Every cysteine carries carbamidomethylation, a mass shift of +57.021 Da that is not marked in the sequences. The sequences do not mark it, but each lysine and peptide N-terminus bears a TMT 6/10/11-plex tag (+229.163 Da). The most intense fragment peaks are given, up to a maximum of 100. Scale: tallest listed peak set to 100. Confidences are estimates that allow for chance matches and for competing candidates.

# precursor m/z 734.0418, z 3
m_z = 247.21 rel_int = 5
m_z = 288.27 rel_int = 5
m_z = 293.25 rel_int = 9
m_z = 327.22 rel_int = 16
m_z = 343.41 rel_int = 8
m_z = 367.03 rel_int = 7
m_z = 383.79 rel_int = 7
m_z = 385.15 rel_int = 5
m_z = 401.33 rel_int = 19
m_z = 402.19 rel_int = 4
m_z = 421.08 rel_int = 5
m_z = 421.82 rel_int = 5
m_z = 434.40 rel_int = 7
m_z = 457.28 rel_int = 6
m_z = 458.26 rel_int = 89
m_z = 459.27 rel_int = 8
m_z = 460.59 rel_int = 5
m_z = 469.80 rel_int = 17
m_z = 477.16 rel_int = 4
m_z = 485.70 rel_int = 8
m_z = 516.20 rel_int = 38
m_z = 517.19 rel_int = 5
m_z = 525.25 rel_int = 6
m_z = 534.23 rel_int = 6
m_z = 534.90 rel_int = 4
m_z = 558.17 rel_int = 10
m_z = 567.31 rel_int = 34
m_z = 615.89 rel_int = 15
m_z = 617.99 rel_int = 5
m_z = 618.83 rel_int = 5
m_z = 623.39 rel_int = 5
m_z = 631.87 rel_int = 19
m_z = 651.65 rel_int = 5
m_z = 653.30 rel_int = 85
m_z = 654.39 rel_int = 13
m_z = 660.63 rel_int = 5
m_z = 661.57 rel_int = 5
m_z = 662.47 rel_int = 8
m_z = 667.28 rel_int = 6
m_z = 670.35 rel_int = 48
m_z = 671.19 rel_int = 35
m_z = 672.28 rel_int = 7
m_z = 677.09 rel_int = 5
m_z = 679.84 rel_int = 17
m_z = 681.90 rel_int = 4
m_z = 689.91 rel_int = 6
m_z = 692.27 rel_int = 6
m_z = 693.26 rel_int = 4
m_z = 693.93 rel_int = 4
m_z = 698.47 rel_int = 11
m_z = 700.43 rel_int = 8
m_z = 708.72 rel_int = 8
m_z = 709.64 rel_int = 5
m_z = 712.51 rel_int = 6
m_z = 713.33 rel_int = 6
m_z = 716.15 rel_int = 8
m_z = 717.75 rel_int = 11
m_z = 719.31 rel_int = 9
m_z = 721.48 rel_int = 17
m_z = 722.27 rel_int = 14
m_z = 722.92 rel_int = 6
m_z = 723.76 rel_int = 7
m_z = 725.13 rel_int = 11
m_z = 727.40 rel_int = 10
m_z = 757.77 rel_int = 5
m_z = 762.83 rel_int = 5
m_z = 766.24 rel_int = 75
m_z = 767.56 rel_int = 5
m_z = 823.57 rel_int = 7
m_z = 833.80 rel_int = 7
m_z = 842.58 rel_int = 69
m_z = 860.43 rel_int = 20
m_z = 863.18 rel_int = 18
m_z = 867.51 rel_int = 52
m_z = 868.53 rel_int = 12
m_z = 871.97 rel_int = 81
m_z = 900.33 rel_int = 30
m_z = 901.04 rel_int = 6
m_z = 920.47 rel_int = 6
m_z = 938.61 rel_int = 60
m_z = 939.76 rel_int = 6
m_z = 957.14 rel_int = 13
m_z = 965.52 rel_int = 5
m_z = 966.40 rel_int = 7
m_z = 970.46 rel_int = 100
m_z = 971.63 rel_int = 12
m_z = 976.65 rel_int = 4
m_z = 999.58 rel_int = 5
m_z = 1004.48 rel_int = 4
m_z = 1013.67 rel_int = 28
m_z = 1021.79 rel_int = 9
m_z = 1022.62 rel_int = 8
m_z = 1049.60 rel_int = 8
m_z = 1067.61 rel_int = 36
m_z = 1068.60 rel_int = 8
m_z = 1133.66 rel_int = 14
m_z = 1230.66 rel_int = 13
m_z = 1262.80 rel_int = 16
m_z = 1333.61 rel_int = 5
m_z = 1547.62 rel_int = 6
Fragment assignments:
288.27 → y2 +IR
401.33 → y3 +L
516.20 → y4 +D
653.30 → y5 +H
327.22 → y5²⁺
383.79 → y6²⁺ +L
867.51 → y7 +T
434.40 → y7²⁺
938.61 → y8 +A
469.80 → y8²⁺
1067.61 → y9 +E
534.23 → y9²⁺
1230.66 → y10 +Y
615.89 → y10²⁺
679.84 → y11²⁺ +Q
823.57 → y14²⁺ +DGD
871.97 → y15²⁺ +P
343.41 → b1 +L
458.26 → b2 +D
670.35 → b4 +PD
727.40 → b5 +G
970.46 → b7 +DQ
1133.66 → b8 +Y
567.31 → b8²⁺
1262.80 → b9 +E
631.87 → b9²⁺
1333.61 → b10 +A
667.28 → b10²⁺
717.75 → b11²⁺ +T
1547.62 → b12 +L
900.33 → b14²⁺ +HD
957.14 → b15²⁺ +L
1013.67 → b16²⁺ +I
1049.60 → y9-H2O
558.17 → b8-H2O²⁺
766.24 → y13²⁺ or y6
842.58 → b6 or b13²⁺
402.19 → y3 iso1
459.27 → b2 iso1
517.19 → y4 iso1
654.39 → y5 iso1
868.53 → y7 iso1
939.76 → y8 iso1
971.63 → b7 iso1
1068.60 → y9 iso1
Sequences that fit:
1. LDPDGDQYEATLHDLIR (0.99)
Formula: C93[13C]4H151N24[15N]O33
Calculated monoisotopic mass: 2199.1011 Da
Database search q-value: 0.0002
From protein: Dynein heavy chain 6 (PAPYR_5075, A0ABQ8UIG7)
Order taken from the database: none

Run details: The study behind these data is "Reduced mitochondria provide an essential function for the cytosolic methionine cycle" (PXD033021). This sample is of Paratrimastix pyriformis origin. Conditions of this sample: material: cells; tmt channels: differential centrifugation subcellular fractions (LOPIT). Digestion enzyme: trypsin. The mass spectrometer used was Orbitrap Fusion, with CID as the fragmentation method. MS2 resolution: low (0.5 m/z tolerance).